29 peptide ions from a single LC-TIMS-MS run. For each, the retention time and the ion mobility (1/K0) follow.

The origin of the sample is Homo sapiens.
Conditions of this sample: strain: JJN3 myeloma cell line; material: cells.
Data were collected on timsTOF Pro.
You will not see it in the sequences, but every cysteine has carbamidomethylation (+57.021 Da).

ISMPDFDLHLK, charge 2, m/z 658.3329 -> 1/K0 0.954, RT 89.3 min
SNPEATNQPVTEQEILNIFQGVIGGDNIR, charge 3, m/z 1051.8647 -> 1/K0 1.048, RT 115.6 min
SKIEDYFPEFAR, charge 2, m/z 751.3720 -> 1/K0 0.991, RT 86.0 min
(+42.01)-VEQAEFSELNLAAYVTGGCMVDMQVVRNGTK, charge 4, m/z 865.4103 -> 1/K0 0.872, RT 87.4 min
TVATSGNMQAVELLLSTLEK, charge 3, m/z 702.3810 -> 1/K0 0.954, RT 112.5 min
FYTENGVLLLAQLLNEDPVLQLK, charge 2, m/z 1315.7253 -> 1/K0 1.369, RT 118.9 min
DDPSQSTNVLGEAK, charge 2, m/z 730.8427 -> 1/K0 0.972, RT 51.3 min
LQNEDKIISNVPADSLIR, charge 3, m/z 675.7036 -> 1/K0 0.841, RT 79.2 min
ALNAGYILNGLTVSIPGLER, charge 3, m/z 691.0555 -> 1/K0 0.968, RT 110.0 min
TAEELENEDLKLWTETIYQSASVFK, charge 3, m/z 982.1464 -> 1/K0 1.153, RT 113.0 min
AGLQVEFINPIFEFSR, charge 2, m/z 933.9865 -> 1/K0 1.133, RT 110.6 min
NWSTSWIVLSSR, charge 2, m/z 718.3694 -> 1/K0 0.985, RT 94.8 min
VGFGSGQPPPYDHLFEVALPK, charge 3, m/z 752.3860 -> 1/K0 0.913, RT 98.5 min
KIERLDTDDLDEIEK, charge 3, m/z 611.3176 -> 1/K0 0.832, RT 62.3 min
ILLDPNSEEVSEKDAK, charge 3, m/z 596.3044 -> 1/K0 0.845, RT 55.8 min
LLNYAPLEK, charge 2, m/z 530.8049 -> 1/K0 0.830, RT 64.1 min
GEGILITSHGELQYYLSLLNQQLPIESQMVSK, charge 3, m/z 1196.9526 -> 1/K0 1.135, RT 113.4 min
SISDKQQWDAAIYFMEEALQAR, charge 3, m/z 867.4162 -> 1/K0 0.950, RT 112.2 min
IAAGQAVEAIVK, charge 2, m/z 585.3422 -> 1/K0 0.892, RT 68.1 min
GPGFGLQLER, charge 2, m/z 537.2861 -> 1/K0 0.844, RT 42.6 min
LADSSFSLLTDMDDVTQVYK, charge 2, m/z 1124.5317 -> 1/K0 1.246, RT 107.6 min
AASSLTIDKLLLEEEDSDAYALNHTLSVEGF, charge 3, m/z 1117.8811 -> 1/K0 1.107, RT 112.7 min
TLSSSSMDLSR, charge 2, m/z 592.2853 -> 1/K0 0.875, RT 48.5 min
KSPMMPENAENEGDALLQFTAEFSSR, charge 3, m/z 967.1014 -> 1/K0 1.036, RT 103.8 min
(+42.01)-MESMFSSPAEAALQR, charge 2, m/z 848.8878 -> 1/K0 1.094, RT 101.3 min
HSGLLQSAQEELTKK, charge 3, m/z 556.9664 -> 1/K0 0.863, RT 57.3 min
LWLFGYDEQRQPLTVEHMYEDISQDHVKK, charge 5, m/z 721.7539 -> 1/K0 0.949, RT 97.3 min
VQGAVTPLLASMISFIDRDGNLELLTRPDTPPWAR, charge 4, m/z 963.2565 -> 1/K0 1.152, RT 117.2 min
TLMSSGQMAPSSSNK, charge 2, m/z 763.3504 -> 1/K0 0.969, RT 43.8 min